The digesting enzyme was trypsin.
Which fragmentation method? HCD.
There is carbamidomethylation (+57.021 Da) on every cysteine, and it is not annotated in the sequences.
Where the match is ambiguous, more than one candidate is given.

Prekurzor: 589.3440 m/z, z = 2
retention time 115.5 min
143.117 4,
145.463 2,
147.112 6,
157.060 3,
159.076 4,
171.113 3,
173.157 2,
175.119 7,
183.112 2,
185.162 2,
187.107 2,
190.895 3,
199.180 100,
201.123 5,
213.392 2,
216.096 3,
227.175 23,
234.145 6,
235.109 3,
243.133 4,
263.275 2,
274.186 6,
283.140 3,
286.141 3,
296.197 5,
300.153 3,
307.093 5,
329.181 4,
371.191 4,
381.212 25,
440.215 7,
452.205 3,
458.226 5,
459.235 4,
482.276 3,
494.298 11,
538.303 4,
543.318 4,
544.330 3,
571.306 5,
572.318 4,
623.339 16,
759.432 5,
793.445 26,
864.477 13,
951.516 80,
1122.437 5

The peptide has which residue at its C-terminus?
K = lysine.

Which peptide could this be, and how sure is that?
LISAGIEIFSK
Match probability: 99%
Competing matches: none found

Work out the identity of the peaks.
143.117 internal-GI-28; 147.112 y1; 159.076 internal-SA; 171.113 internal-GI; 183.112 internal-IS-18; 199.180 a2; 201.123 internal-IS; 216.096 internal-SAG; 227.175 b2; 234.145 y2; 235.109 internal-FS; 243.133 internal-IE; 296.197 b3-18; 300.153 internal-GIE; 329.181 internal-ISAG; 371.191 internal-AGIE; 381.212 y3; 494.298 y4; 623.339 y5; 793.445 y7; 864.477 y8; 951.516 y9

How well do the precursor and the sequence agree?
Taking 589.3450 as the calculated m/z, the error equals -1.7 ppm.